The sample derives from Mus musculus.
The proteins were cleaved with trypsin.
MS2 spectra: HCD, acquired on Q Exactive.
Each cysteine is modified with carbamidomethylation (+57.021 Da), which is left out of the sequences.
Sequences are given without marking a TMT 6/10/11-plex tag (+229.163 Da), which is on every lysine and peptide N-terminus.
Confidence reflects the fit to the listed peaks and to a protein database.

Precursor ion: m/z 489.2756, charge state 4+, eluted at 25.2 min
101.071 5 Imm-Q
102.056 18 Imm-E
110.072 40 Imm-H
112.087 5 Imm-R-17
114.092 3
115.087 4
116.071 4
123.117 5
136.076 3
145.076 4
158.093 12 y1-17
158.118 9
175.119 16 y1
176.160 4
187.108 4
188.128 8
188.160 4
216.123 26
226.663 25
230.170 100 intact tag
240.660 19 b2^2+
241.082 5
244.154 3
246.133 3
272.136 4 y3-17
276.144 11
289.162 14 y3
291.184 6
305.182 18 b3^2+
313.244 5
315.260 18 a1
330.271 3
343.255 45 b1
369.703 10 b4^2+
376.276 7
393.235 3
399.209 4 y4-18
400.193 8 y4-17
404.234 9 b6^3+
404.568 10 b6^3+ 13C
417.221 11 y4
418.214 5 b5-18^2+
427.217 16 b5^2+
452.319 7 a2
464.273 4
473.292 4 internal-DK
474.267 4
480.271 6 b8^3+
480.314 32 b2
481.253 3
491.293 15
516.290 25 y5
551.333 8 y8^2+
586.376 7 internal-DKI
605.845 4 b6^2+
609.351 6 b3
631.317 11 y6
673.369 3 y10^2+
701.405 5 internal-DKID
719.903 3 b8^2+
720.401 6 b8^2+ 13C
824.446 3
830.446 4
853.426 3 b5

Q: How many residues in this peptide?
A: The peptide has 13 residues.

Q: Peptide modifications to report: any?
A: Modifications to report: none.

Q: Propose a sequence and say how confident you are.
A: IHEEDKIDVQGGR (high)

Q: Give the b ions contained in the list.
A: b1, b2, b3, b4, b5, b6 and b8.

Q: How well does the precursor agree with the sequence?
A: m/z (calc) = 489.2744; error = +2.4 ppm.

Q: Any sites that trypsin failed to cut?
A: 1 skipped, after K6.